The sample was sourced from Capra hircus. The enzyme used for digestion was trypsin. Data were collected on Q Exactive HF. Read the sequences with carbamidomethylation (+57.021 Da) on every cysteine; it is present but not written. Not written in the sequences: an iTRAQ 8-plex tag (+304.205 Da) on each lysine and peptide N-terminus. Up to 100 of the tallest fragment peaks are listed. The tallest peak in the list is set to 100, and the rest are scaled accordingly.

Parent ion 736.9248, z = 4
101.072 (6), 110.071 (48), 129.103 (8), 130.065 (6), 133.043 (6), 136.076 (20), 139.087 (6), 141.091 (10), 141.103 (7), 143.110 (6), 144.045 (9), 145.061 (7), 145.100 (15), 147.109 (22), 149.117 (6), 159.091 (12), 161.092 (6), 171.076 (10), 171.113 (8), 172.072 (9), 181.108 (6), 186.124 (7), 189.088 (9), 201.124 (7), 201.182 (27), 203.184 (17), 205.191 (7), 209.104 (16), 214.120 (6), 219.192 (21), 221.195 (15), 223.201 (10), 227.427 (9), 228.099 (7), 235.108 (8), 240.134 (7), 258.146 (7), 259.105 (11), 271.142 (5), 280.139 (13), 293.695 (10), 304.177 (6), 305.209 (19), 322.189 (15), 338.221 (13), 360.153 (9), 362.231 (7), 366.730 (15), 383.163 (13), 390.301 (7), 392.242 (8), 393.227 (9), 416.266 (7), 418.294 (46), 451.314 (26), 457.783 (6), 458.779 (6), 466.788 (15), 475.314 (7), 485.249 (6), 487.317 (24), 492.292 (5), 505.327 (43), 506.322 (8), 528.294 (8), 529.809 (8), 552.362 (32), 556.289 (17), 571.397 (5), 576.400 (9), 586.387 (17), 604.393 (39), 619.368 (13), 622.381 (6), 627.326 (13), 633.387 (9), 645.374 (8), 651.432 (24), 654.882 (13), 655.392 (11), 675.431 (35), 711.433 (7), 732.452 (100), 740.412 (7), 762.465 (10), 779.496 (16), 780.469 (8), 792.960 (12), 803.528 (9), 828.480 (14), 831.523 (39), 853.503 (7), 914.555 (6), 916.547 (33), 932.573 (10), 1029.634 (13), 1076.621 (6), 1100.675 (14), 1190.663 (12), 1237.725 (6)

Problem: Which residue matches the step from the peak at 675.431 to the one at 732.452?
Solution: The match is glycine (G): gap 57.021, residue mass 57.021.

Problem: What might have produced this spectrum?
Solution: ISVAGVTSGNVAYLAHAIHQVTK [very strong]

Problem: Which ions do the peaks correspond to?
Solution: 732.45 [b5] | 110.07 [imm H] | 418.29 [b1] | 505.33 [b2] | 831.52 [b6] | 604.39 [b3] | 675.43 [b4] | 916.55 [y5] | 552.36 [y2] | 451.31 [y1] | 487.32 [b2-H2O] | 651.43 [y3] | 136.08 [imm Y] | 305.21 [tag ion] | 586.39 [b3-H2O] | 779.50 [y4] | 209.10 [int(AH)] | 322.19 [int(LAH)] | 1100.68 [y7] | 828.48 [y12++] | 1029.63 [y6] | 654.88 [y9++] | 280.14 [int(AHA)] | 619.37 [y8++] | 792.96 [y11++] | 1190.66 [b10] | 171.08 [int(TS-H2O)] | 932.57 [b7] | 762.47 [y4-NH3] | 803.53 [a6] | 189.09 [int(TS)] | 576.40 [a3] | 172.07 [int(GN)] | 506.32 [y6-H2O++] | 171.11 [int(VA)] | 235.11 [int(AY)] | 711.43 [y10++] | 240.13 [int(SVA-H2O)] | 258.15 [int(SVA)] | 186.12 [int(NV-CO)] | 201.12 [int(VT)] | 390.30 [a1] | 145.06 [int(SG)] | 1237.73 [y8] | 458.78 [y5++] | 914.56 [b7-H2O] | 101.07 [imm Q] | 181.11 [int(AH-CO)] | 161.09 [int(TS-CO)] | 214.12 [int(NV)] | 1076.62 [b9] | 485.25 [int(YLAH)]

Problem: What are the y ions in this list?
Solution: y1, y2, y3, y4, y5, y6, y7, y8, y9, y10, y11 and y12.

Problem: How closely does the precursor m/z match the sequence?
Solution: Calculated m/z: 736.9262; error: -1.9 ppm.